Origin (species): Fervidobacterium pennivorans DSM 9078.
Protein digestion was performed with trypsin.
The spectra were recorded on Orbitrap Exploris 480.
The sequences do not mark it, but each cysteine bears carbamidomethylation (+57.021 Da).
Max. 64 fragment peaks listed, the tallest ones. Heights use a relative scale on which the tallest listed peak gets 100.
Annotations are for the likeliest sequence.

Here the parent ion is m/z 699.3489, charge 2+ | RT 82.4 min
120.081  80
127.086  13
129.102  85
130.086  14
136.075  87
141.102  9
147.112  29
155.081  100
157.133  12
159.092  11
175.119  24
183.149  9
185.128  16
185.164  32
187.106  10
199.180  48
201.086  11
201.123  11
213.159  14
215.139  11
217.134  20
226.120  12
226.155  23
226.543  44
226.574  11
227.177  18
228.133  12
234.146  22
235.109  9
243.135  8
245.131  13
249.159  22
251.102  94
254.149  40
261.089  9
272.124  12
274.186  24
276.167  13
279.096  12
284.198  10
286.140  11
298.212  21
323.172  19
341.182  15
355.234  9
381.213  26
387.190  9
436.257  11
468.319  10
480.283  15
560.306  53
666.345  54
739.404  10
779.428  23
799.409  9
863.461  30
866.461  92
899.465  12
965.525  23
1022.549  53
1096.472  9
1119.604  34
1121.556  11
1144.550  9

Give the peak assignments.
147.112: y(1)
234.146: y(2)
381.213: y(3)
480.283: y(4)
666.345: y(6)
779.428: y(7)
866.461: y(8)
965.525: y(9)
1022.549: y(10)
1119.604: y(11)
560.306: y(11)^2+
279.096: b(2)
129.102: y(1)-H2O
130.086: y(1)-NH3
261.089: b(2)-H2O
251.102: a(2)
127.086: internal-PG-CO
155.081: internal-PG
187.106: internal-VS
201.123: internal-SI
235.109: internal-FS
254.149: internal-PGV
286.140: internal-GEV
341.182: internal-PGVS
387.190: internal-SIGE
120.081: immonium F
136.075: immonium Y

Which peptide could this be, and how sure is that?
DYPGVSIGEVFSK (99%)